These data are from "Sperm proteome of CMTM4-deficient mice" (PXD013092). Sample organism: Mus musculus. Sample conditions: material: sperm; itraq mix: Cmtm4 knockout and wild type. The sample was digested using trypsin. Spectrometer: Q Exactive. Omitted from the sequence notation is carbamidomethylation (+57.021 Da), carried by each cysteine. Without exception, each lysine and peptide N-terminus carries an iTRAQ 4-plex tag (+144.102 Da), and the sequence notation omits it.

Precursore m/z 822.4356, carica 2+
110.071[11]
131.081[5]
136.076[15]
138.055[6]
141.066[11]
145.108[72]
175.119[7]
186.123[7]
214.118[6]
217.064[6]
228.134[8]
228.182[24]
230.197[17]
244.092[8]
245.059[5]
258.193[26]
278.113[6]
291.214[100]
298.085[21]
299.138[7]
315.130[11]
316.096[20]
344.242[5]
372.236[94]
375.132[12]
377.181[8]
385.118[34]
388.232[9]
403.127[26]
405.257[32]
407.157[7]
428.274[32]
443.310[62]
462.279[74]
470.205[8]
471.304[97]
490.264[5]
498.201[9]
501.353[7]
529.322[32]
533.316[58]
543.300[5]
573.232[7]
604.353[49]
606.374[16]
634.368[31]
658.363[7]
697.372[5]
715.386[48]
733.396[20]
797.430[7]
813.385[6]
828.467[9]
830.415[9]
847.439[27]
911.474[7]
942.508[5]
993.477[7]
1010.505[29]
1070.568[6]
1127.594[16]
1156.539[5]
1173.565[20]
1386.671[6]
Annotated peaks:
mz,ion
291.214,y1+ +K
405.257,y2+ +N
462.279,y3+ +G
533.316,y4+ +A
604.353,y5+ +A
733.396,y6+ +E
847.439,y7+ +N
1010.505,y8+ +Y
1173.565,y9+ +Y
1386.671,y11+ +NV
258.193,b1+ +I
372.236,b2+ +N
471.304,b3+ +V
634.368,b4+ +Y
797.430,b5+ +Y
911.474,b6+ +N
388.232,y2-NH3+
715.386,y6-H2O+
830.415,y7-NH3+
993.477,y8-NH3+
1156.539,y9-NH3+
230.197,a1+
344.242,a2+
443.310,a3+
606.374,a4+
186.123,int(NV-CO)
214.118,int(NV)
244.092,int(NE)
278.113,int(YN)
315.130,int(NEA)
377.181,int(NVY)
407.157,int(YNE)
136.076,immonium Y
145.108,intact tag
Best candidate: INVYYNEAAGNK
ID confidence: 0.99
Mods: only the fixed ones
Theoretical neutral mass: 1642.8559 Da
Backbone bonds with an ion: 11 of 11
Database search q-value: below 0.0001
Observed mass: 1642.857 Da
Residues whose order the peaks leave open: none